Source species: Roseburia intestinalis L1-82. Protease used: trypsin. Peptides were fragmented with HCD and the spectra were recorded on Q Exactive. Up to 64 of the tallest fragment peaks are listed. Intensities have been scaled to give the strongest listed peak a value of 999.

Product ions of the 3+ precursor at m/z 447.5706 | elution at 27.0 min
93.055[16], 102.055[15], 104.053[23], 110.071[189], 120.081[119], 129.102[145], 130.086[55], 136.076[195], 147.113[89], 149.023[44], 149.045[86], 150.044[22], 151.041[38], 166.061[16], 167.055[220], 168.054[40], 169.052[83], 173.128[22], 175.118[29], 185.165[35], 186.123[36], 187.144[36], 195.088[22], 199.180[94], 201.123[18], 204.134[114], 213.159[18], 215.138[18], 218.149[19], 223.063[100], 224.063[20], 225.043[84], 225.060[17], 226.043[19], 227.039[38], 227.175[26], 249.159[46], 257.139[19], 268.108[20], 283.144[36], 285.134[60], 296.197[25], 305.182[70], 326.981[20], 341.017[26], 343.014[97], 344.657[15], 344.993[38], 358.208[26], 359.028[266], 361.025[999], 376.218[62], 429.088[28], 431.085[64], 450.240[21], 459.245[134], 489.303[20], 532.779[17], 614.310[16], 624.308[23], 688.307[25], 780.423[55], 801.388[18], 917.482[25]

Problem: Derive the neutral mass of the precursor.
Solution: The m/z less the proton mass (1.00728), all multiplied by 3, is 1339.690 Da.

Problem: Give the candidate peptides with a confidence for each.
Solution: IYFHGSFLATGK (0.99)

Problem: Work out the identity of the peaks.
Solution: 136.08 is Imm-Y, 110.07 is Imm-H, 129.10 is y_1-H2O, 459.25 is y_9²⁺, 120.08 is Imm-F, 204.13 is y_2, 147.11 is y_1, 305.18 is y_3, 376.22 is y_4, 130.09 is y_1-NH3, 780.42 is y_8, 249.16 is a_2, 186.12 is y_2-H2O, 358.21 is y_4-H2O, 917.48 is y_9, 450.24 is y_9-H2O²⁺, 489.30 is y_5, 532.78 is y_10²⁺, 614.31 is y_11²⁺

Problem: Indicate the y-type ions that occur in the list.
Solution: y1, y2, y3, y4, y5, y8, y9, y10 and y11.

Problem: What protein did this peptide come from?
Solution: L-serine deaminase (sdhB, A0AAQ2UB75), residues 42 to 53 (other genes whose proteins hold it: 1).

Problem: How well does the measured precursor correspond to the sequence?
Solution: Calculated m/z 447.5714 implies an error of -1.9 ppm.

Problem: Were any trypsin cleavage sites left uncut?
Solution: No.